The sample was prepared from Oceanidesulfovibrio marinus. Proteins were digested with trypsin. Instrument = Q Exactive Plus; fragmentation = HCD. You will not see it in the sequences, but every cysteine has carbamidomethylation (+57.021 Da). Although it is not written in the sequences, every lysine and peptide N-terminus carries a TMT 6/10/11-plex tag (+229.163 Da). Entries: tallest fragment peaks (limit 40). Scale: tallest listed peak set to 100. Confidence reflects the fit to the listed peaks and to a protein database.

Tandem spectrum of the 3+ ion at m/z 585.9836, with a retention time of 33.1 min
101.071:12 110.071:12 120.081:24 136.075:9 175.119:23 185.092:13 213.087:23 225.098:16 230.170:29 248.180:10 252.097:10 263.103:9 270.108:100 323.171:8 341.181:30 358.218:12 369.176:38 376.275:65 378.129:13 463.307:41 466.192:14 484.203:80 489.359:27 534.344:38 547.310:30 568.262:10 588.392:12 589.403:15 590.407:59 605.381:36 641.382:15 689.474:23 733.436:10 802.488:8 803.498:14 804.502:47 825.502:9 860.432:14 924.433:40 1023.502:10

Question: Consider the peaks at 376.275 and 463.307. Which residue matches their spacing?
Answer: With a residue mass of 87.032, serine (S) matches the gap of 87.032.

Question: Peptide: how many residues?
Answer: Peptide length = 12 residues.

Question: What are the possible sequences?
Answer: M[Oxidation]AVFDDVQAASK
Reliability: secure

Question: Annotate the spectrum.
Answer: 101.07 = imm. Q; 120.08 = imm. F; 230.17 = intact tag; 358.22 = y5-H2O²⁺; 376.28 = y1; 378.13 = int. FDD; 463.31 = y2; 534.34 = y3; 547.31 = b3; 605.38 = y4; 733.44 = y5; 860.43 = b6-CH4SO; 924.43 = b6; 1023.50 = b7

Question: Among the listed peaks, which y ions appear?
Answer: y1, y2, y3, y4 and y5.

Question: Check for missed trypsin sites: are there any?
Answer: None present.

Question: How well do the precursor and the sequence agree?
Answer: Taking 585.9832 as the calculated m/z, the error equals +0.6 ppm.